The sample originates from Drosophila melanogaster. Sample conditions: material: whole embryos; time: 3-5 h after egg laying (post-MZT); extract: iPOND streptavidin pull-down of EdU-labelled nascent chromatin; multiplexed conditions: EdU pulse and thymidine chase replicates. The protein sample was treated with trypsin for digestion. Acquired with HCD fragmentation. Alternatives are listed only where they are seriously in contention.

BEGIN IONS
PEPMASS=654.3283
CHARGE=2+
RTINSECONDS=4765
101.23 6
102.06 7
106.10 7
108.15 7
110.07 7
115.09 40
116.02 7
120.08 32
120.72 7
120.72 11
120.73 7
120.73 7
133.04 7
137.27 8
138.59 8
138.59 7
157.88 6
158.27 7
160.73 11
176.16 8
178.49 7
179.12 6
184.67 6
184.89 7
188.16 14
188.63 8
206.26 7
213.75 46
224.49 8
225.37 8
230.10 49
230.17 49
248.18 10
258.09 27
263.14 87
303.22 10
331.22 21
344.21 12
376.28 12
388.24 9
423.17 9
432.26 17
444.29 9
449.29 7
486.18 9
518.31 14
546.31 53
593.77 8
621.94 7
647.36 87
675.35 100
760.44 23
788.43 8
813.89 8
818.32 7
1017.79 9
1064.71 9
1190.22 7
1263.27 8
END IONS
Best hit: [+229.1629]-TTNEIPC[+57.0215]PF (confidence 99%)
PTMs: a TMT 6/10/11-plex tag on the N-terminus and carbamidomethylation on C7
Theoretical neutral mass: 1306.6430 Da
Bond coverage: 7 of 8
Neutral mass: 1306.642 Da
Peptide ends: one end was not made by the enzyme
Order taken from the database: P8-F9
Assigned peaks:
102.06 immonium E
120.08 immonium F
133.04 immonium C(cam)
230.17 whole tag
263.14 y2
303.22 a1
331.22 b1
423.17 y3
432.26 b2
518.31 a3
546.31 b3
647.36 a4
675.35 b4
760.44 a5
788.43 b5